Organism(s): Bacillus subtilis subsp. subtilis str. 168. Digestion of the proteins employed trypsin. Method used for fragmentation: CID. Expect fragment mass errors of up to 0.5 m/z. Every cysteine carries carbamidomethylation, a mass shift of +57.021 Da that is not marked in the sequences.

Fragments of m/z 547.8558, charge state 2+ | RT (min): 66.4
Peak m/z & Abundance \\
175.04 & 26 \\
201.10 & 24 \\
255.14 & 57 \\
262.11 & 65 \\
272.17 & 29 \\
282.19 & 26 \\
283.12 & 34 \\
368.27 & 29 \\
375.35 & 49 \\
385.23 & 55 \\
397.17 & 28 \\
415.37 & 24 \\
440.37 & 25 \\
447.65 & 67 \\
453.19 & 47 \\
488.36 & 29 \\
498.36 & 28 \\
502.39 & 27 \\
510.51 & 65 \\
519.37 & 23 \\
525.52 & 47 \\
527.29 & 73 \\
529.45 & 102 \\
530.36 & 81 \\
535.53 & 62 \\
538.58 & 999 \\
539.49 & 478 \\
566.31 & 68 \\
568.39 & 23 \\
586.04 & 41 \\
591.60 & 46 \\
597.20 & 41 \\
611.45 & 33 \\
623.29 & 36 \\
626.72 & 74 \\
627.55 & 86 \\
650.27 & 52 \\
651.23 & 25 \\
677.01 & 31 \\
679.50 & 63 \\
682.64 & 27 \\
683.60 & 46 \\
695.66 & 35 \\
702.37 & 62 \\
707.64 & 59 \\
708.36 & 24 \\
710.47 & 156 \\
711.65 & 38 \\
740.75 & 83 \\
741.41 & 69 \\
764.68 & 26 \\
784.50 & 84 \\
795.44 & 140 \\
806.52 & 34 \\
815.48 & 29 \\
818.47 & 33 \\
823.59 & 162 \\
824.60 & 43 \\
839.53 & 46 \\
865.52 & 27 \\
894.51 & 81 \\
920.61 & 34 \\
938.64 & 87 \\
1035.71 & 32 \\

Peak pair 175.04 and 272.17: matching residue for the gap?
The gap comes to 97.13. The residue that fits is proline (P), residue mass 97.05.

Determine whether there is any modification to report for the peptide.
The answer is no.

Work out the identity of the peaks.
y1 at 175.04 | y2-NH3 at 255.14 | y2 at 272.17 | y4 at 498.36 | prec-H2O++ at 538.58 | y5 at 611.45 | y6 or b6 at 710.47 | b7-NH3 at 806.52 | b7 at 823.59 | b7 isotope at 824.60 | y7 at 839.53 | y8 at 938.64

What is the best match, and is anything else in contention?
RVEVLILPR
Confidence: 99%
Competing matches: nothing close

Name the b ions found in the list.
b7.